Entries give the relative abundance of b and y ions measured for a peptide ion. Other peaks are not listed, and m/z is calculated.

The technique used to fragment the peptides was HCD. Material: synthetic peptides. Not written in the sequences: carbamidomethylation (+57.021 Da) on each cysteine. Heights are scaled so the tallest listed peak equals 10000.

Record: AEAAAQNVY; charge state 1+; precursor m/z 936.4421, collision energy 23
182.08; 28 "y1"
201.09; 101 "b2"
272.12; 439 "b3"
281.15; 77 "y2"
343.16; 853 "b4"
395.19; 202 "y3"
414.20; 1366 "b5"
523.25; 1869 "y4"
542.26; 2957 "b6"
594.29; 806 "y5"
656.30; 3337 "b7"
665.33; 474 "y6"
736.36; 700 "y7"
755.37; 10000 "b8"

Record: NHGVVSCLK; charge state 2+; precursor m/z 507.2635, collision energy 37
147.11; 4102 "y1"
252.11; 10000 "b2"
254.13; 97 "y4^2"
254.14; 97 "b5^2"
260.20; 2451 "y2"
297.65; 190 "b6^2"
309.13; 2800 "b3"
377.67; 29 "b7^2"
408.20; 2089 "b4"
420.23; 2228 "y3"
450.24; 3191 "y8^2"
507.26; 5884 "y4"
507.27; 5884 "b5"
594.30; 556 "b6"
606.33; 2734 "y5"
705.40; 1241 "y6"
754.33; 422 "b7"
762.42; 6211 "y7"
867.41; 46 "b8"
899.48; 54 "y8"

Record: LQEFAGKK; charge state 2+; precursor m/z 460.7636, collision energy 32
147.11; 10000 "y1"
242.15; 4355 "b2"
275.21; 869 "y2"
332.23; 1549 "y3"
371.19; 638 "b3"
403.27; 1555 "y4"
404.22; 1776 "y7^2"
550.33; 2605 "y5"
679.38; 9302 "y6"
774.41; 1536 "b7"
807.44; 2805 "y7"